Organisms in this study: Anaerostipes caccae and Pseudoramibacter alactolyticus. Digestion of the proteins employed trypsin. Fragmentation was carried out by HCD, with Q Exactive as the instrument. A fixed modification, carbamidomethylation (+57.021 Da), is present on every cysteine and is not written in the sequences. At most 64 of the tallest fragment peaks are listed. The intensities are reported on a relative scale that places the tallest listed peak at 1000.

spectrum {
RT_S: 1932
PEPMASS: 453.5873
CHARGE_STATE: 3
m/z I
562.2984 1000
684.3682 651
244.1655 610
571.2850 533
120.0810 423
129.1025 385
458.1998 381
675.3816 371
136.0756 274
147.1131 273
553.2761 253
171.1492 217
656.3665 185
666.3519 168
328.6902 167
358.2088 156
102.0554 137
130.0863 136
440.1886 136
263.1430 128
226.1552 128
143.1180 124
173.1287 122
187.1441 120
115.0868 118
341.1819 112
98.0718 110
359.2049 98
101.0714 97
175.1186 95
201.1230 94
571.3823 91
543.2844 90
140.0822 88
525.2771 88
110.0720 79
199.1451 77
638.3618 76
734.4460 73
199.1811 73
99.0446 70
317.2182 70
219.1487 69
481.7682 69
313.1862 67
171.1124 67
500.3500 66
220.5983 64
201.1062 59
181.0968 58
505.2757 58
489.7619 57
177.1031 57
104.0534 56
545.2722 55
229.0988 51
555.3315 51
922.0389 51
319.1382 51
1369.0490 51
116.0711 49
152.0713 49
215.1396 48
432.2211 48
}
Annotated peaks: a1 at 102.0554 | imm F at 120.0810 | y1-H2O at 129.1025 | y1-NH3 at 130.0863 | IG-CO internal at 143.1180 | y1 at 147.1131 | IG internal at 171.1124 | b4-H2O²⁺ at 220.5983 | y2-H2O at 226.1552 | y2 at 244.1655 | GFN internal at 319.1382 | y3-NH3 at 341.1819 | y3 at 358.2088 | IGFN internal at 432.2211 | b4-H2O at 440.1886 | b4 at 458.1998 | y4 at 505.2757 | y5-NH3 at 545.2722 | b5-H2O at 553.2761 | y5 at 562.2984 | b5 at 571.2850 | b6-H2O at 666.3519 | y6 at 675.3816 | b6 at 684.3682
Shortlist: {"EGRDILIGFNPK": "firm"}
PTMs: none
Formula: C61H99N17O18
Theoretical neutral mass: 1357.7354 Da
Mass error: +3.4 ppm
Share of listed intensity explained: 64%
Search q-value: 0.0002
Order not fixed by the main ion series: E1-D4